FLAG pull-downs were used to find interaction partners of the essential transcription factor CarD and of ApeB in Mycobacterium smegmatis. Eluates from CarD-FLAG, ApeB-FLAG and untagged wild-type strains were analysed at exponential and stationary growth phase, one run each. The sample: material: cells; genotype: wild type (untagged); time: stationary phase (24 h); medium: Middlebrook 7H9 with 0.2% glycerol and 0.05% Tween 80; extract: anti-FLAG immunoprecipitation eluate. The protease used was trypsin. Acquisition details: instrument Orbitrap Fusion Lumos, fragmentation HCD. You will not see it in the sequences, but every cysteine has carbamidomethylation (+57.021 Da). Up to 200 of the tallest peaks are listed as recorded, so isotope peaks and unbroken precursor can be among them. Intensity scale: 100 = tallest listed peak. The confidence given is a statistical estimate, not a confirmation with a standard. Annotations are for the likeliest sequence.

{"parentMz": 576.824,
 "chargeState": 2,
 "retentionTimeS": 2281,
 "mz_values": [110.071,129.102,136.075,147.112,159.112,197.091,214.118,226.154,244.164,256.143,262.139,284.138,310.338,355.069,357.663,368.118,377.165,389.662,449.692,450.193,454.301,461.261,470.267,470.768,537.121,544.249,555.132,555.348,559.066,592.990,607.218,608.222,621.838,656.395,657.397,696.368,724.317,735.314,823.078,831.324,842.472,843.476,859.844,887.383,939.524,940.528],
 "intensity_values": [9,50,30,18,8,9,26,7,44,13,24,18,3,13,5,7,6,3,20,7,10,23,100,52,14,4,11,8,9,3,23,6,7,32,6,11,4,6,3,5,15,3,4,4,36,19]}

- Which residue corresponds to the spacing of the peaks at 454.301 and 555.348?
  For a gap of 101.047, the match is threonine (T), with residue mass 101.048.

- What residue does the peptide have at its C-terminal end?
  K = lysine.

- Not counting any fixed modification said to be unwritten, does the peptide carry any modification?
  None.

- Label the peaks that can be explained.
  147.112 → y1 +K
244.164 → y2 +P
454.301 → y4 +PI
555.348 → y5 +T
656.395 → y6 +T
842.472 → y7 +W
939.524 → y8 +P
470.267 → y8^2+
214.118 → b2 +VN
129.102 → y1-18
226.154 → y2-18
461.261 → y8-18^2+
197.091 → b2-17
256.143 → internal PW-28
284.138 → internal PW
696.368 → internal PWTTPI
470.768 → y8^2+ isotope
657.397 → y6 isotope
843.476 → y7 isotope
940.528 → y8 isotope

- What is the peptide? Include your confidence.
  #1 VNPWTTPIPK (0.99)

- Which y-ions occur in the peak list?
  y1, y2, y4, y5, y6, y7 and y8.

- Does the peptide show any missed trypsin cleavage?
  Count: 0.